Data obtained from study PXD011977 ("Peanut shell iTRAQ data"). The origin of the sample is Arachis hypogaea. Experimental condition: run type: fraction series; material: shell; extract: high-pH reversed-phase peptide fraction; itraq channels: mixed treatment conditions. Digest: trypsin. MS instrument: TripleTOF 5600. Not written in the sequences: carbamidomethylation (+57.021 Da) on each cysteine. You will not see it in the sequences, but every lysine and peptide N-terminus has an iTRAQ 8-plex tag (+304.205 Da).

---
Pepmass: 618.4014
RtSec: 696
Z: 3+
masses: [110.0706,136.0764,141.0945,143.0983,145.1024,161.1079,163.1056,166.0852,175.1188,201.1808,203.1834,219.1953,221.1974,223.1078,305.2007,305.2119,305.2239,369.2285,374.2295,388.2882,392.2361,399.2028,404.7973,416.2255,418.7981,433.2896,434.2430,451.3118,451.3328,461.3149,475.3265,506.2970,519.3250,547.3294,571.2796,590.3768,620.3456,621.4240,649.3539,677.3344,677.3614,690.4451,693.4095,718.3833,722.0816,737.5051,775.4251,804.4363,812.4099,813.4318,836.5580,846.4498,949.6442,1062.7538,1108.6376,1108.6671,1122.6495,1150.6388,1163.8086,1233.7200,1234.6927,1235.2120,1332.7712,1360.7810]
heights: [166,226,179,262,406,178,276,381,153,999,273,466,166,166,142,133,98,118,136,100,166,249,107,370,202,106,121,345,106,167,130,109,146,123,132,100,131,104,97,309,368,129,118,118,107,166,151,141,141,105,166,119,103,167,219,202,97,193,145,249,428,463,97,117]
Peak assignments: 451.3118 = y1+ | 690.4451 = y4+ | 737.5051 = b1+ | 418.7981 = b2++ | 1062.7538 = b4+ | 1163.8086 = b5+ | 305.2119 = tag ion
First choice: KVIITAPAK
Match probability: 0.90
Modifications: only the fixed ones | Matched intensity: 10% | Measured neutral mass: 1852.182 Da